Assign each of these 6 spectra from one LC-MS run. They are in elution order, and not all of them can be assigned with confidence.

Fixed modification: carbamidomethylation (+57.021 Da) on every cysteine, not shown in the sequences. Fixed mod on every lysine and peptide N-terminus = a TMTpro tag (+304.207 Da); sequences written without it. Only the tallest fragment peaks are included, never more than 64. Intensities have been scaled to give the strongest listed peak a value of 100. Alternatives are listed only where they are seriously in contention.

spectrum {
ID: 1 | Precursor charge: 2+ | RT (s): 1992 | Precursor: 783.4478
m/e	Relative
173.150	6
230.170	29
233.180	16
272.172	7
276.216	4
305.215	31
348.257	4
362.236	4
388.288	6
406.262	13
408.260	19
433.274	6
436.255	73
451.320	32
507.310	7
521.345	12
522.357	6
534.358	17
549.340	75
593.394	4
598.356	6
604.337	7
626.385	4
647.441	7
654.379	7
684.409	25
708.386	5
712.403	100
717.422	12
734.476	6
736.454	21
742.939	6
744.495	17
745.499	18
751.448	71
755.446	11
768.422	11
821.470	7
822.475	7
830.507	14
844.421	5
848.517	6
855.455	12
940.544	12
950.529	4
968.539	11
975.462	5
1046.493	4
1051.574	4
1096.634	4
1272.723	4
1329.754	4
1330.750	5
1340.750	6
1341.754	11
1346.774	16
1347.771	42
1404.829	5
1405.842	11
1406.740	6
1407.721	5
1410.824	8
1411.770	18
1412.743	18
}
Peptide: TTFNSIM(ox)K
Assignment confidence: highly likely
Chemical formula: C57[13C]14H118N12[15N]4O20S
Cleavages seen: 7 of 7
Neutral mass: 1564.881 Da
Peak identities: precursor-CH4SO++ (751.448), y1+ (451.320), tag ion (305.215), y2-CH4SO+ (534.358), b1+ (406.262), b5+ (855.455), a6+ (940.544), b4+ (768.422), b6+ (968.539), b2+ (507.310), y3-CH4SO+ (647.441), b3+ (654.379), y2+ (598.356), y4-CH4SO+ (734.476), y5-CH4SO+ (848.517), a3+ (626.385), b7-CH4SO+ (1051.574), y7-CH4SO+ (1096.634), b6-H2O+ (950.529)

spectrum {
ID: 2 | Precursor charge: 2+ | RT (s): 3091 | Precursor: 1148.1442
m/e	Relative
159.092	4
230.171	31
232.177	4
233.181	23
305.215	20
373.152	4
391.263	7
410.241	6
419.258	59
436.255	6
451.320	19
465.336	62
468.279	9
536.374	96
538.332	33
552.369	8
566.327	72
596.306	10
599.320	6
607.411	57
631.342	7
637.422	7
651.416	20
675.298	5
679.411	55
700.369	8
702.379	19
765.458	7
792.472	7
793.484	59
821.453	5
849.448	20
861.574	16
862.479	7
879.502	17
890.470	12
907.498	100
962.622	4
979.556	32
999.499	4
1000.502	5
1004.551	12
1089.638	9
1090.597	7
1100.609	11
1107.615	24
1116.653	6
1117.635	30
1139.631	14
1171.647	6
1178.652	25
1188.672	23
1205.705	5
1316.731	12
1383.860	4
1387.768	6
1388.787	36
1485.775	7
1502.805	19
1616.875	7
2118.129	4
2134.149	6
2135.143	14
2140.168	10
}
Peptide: not identified
Neutral mass: 2294.274 Da

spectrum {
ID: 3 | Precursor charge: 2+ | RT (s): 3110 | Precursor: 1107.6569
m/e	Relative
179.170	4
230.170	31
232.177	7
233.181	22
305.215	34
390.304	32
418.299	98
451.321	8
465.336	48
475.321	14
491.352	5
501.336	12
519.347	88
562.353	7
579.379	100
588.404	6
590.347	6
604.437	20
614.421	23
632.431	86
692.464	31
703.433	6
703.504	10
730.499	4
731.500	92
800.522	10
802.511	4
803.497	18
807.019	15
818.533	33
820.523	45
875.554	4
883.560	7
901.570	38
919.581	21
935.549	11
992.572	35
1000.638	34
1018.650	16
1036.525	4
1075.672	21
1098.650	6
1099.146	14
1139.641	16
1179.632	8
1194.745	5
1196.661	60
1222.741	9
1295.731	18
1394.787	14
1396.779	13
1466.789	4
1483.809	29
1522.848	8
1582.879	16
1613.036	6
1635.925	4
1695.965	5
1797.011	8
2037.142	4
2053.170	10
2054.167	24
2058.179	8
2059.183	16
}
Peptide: no peptide assigned
Neutral mass: 2213.299 Da

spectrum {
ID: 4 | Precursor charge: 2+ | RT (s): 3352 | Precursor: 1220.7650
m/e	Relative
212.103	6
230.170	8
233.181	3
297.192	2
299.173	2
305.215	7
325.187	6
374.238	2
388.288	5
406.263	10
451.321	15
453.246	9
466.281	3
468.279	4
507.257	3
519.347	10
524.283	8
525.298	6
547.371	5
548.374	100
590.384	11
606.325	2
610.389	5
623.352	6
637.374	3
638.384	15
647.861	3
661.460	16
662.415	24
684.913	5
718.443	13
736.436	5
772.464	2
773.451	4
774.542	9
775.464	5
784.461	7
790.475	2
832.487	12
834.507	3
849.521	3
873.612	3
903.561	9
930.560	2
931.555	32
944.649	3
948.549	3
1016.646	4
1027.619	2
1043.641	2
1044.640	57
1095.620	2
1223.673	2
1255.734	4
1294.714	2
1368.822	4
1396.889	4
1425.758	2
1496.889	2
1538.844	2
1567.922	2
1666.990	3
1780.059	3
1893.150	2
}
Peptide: TIAQGGVLPNIQAVLLPK
Assignment confidence: almost certain
Chemical formula: C100[13C]14H196N24[15N]4O29
Cleavages seen: 16 of 17
Neutral mass: 2439.515 Da
Peak identities: y2+ (548.374), b8+ (1044.640), b7+ (931.555), y3+ (661.460), y1+ (451.321), b4+ (718.443), b6+ (832.487), b3+ (590.384), b1+ (406.263), b2+ (519.347), y4+ (774.542), a7+ (903.561), internal-PNIQ (453.246), internal-PNIQA (524.283), tag ion (305.215), internal-PN (212.103), internal-LPN (325.187), internal-PNIQAV (623.352), b5+ (775.464), b11+ (1368.822), b10+ (1255.734), y10+ (1396.889), a8+ (1016.646), y6+ (944.649), b14+ (1666.990), b15+ (1780.059), y5+ (873.612), b13+ (1567.922), b12+ (1496.889), internal-QAV (299.173), b16+ (1893.150), b8-NH3+ (1027.619)

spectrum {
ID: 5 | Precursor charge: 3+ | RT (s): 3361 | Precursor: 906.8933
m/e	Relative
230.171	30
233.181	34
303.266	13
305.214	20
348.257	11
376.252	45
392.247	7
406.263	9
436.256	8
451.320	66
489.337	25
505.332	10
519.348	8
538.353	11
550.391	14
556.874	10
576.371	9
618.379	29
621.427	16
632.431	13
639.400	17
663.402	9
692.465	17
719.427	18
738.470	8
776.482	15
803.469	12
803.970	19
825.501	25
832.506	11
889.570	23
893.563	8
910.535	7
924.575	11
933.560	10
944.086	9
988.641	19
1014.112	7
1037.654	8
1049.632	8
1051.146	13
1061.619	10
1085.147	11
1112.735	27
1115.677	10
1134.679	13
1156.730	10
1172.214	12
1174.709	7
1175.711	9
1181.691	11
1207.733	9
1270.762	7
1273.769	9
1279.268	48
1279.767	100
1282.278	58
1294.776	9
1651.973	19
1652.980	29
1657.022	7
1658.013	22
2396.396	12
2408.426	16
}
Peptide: ALETLTGALFQ(deam)RPPLIAAVK
Assignment confidence: highly likely
Chemical formula: C114[13C]14H214N26[15N]4O33
Cleavages seen: 13 of 19
Neutral mass: 2717.658 Da
Peak identities: y1+ (451.320), b1+ (376.252), b3+ (618.379), y8+ (1112.735), b2+ (489.337), y12+ (1658.013), tag ion (305.214), b12++ (803.970), b4+ (719.427), y4+ (692.465), y3+ (621.427), y2+ (550.391), y17++ (1051.146), b19++ (1134.679), y19++ (1172.214), b18++ (1085.147), b5+ (832.506), a1+ (348.257), y18++ (1115.677), b8+ (1061.619), b6+ (933.560), y8++ (556.874), b9+ M+1 (1175.711), y15++ (944.086), y14++ (893.563), b17++ (1049.632), b16++ (1014.112), b9+ (1174.709)

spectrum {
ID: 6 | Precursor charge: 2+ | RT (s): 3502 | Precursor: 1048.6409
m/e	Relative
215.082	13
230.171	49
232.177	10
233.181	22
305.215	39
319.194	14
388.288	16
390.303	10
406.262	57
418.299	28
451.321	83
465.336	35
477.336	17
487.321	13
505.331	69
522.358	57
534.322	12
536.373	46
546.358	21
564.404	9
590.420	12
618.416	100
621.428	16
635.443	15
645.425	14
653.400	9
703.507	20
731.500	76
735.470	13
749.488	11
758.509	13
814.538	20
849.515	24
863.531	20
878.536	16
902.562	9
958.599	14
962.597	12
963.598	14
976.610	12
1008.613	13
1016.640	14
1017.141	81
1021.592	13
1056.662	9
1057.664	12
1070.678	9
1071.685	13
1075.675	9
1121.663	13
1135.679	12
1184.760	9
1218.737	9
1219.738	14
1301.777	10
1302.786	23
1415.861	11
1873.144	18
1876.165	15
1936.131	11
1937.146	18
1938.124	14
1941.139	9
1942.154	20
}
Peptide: TVLIM(ox)E(me)LINNVAK
Assignment confidence: highly likely
Chemical formula: C82[13C]14H168N18[15N]4O26S
Cleavages seen: 12 of 12
Neutral mass: 2095.267 Da
Peak identities: b3+ (618.416), y1+ (451.321), b4+ (731.500), b2+ (505.331), y2+ (522.358), b1+ (406.262), tag ion (305.215), y5+ (849.515), b5-CH4SO+ (814.538), a4+ (703.507), a2+ (477.336), b5+ (878.536), y3+ (621.428), precursor-CH4SO++ (1016.640), y6+ M+1 (963.598), y4+ (735.470), b2-H2O+ (487.321), b6+ (1021.592), y6+ (962.597), a3+ (590.420), y9-CH4SO+ (1301.777), b7-CH4SO+ (1070.678), y7+ (1075.675), y8+ (1218.737)

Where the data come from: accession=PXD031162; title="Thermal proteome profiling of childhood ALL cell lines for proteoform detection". The sample was prepared from Homo sapiens. Thermal proteome profiling of 20 childhood B cell precursor acute lymphoblastic leukemia cell lines was used to detect functional proteoform groups from peptide melting curves and to link proteoform thermal stability to drug sensitivity. Each TMTpro 16-plex set combines eight heating temperatures (41–63 °C) of two cell lines and was deeply fractionated by HiRIEF before LC-MS/MS. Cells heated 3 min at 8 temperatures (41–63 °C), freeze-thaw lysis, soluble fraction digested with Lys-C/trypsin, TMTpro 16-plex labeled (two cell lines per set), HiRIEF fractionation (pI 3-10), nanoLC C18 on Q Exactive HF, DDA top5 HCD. Conditions of this sample: material: cells; health: childhood B cell precursor acute lymphoblastic leukemia; extract: soluble protein after heat treatment; fraction: 56. The peptides result from digestion with trypsin. Spectra were recorded on Q Exactive HF using HCD fragmentation.